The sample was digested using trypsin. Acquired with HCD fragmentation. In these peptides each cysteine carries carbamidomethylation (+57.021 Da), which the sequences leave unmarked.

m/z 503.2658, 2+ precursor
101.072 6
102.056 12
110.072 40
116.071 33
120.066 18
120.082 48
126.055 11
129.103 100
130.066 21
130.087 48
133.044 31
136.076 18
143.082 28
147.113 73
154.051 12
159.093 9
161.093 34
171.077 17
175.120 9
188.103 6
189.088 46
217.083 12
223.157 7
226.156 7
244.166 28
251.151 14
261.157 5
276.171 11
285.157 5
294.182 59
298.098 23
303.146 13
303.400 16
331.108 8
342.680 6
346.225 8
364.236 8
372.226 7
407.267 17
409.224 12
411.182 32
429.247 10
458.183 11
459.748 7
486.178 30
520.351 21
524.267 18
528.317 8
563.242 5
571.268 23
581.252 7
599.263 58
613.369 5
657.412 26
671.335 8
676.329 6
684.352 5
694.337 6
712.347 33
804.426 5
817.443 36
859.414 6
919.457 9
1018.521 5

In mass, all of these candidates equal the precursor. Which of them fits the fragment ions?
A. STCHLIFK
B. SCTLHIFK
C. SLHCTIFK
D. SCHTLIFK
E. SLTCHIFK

A. b and y ions matched in the spectrum: 13 for A, 8 for B, 7 for C, 9 for D and 7 for E.

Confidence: 99%
Fragment assignments: {"y1": 147.113, "y2": 294.182, "y3": 407.267, "y4": 520.351, "y5": 657.412, "y6": 817.443, "y6²⁺": 409.224, "y7²⁺": 459.748, "b2": 189.088, "b4": 486.178, "b5": 599.263, "b6": 712.347, "b7": 859.414, "y1-H2O": 129.103, "y1-NH3": 130.087, "y2-H2O": 276.171, "b2-H2O": 171.077, "b3-H2O": 331.108, "b5-H2O": 581.252, "b6-H2O": 694.337, "a2": 161.093, "a4": 458.183, "a5": 571.268, "a6": 684.352, "internal HL-CO": 223.157, "internal HL": 251.151, "internal CH": 298.098, "internal HLI": 364.236, "internal CHL": 411.182, "internal CHLI": 524.267, "immonium H": 110.072, "immonium F": 120.082, "immonium C(cam)": 133.044}